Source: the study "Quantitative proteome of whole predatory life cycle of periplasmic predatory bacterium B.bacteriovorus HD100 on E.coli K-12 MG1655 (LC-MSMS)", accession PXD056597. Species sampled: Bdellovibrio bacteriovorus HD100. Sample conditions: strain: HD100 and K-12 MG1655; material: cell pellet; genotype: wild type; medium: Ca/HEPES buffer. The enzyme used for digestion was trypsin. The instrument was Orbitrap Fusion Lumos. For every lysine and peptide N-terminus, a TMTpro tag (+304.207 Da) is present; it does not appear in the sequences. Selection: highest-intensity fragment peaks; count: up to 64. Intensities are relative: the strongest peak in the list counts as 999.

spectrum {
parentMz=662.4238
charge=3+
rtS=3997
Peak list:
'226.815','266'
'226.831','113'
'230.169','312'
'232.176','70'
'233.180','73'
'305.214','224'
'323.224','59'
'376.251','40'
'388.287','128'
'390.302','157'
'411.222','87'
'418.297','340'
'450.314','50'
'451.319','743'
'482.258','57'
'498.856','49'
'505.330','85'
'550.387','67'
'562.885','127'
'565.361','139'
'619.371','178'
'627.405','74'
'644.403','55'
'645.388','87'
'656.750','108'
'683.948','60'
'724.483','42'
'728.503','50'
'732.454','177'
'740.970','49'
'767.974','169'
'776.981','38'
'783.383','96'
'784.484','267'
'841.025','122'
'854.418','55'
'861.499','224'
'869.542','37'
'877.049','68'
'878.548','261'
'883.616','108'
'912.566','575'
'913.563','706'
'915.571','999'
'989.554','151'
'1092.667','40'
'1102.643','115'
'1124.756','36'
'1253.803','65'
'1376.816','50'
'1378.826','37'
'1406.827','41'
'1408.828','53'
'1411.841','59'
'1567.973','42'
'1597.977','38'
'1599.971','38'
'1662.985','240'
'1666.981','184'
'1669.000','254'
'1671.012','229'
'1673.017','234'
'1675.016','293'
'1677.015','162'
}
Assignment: ISNLEQLKK - 0.99
Mods: only the fixed ones
Calculated monoisotopic mass: 1984.2502 Da
Mass error: -0.3 ppm
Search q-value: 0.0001
Protein's organism: Bdellovibrio bacteriovorus
Neutral mass: 1984.250 Da
Peak identities: 305.214 = cleaved tag, 390.302 = a1, 418.297 = b1, 451.319 = y1, 498.856 = y3 2+, 505.330 = b2, 562.885 = y4 2+, 619.371 = b3, 627.405 = y5 2+, 656.750 = precursor-NH3 3+, 683.948 = y6 2+, 732.454 = b4, 740.970 = y7 2+, 767.974 = b8 2+, 784.484 = y8 2+, 861.499 = b5, 883.616 = y2, 989.554 = b6, 1102.643 = b7, 1124.756 = y4, 1253.803 = y5, 1567.973 = y8